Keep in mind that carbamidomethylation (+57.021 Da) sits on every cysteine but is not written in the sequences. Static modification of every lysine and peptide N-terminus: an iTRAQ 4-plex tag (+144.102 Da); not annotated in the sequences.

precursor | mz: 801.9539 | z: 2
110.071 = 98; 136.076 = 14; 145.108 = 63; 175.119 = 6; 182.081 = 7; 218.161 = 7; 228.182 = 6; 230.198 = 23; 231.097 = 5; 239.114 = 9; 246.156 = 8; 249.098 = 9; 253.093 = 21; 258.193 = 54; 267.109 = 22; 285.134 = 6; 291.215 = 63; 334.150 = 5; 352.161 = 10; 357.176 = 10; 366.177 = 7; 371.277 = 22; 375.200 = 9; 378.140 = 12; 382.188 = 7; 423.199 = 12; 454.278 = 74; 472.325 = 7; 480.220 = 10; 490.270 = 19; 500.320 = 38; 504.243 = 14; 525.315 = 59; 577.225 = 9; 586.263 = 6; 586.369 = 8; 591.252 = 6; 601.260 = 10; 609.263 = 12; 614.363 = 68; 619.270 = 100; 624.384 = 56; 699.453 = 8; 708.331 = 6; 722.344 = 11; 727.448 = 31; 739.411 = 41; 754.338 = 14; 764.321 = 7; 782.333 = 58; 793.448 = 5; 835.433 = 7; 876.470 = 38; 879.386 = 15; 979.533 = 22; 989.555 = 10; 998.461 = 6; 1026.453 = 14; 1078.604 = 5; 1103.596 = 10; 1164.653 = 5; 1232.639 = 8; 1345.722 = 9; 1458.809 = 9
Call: IIENLHDVAYK
Confidence: 99%
Other candidates: nothing close
PTMs: only the fixed ones
Theoretical neutral mass: 1601.9021 Da
Matched intensity: 68%
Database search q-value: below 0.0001
Protein: Cytochrome b-c1 complex subunit 2, mitochondrial (Uqcrc2, Q9DB77)
Annotation: 291.215 is y1 +K; 454.278 is y2 +Y; 525.315 is y3 +A; 624.384 is y4 +V; 739.411 is y5 +D; 876.470 is y6 +H; 989.555 is y7 +L; 1103.596 is y8 +N; 1232.639 is y9 +E; 1345.722 is y10 +I; 258.193 is b1 +I; 371.277 is b2 +I; 500.320 is b3 +E; 614.363 is b4 +N; 727.448 is b5 +L; 979.533 is b7 +HD; 490.270 is b7²⁺; 1078.604 is b8 +V; 230.198 is a1; 472.325 is a3; 586.369 is a4; 699.453 is a5; 793.448 is precursor-NH3²⁺; 253.093 is internal HD; 352.161 is internal HDV; 357.176 is internal IEN; 366.177 is internal LHD; 423.199 is internal HDVA; 480.220 is internal NLHD; 110.071 is H immonium; 136.076 is Y immonium; 145.108 is whole tag

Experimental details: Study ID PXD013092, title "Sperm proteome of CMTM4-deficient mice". Sample: Mus musculus. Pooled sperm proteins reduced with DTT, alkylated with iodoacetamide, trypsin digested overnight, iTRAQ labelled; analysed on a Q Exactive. Sample conditions: material: sperm; itraq mix: Cmtm4 knockout and wild type. Cleavage enzyme: trypsin. The experiment used Q Exactive as its mass spectrometer.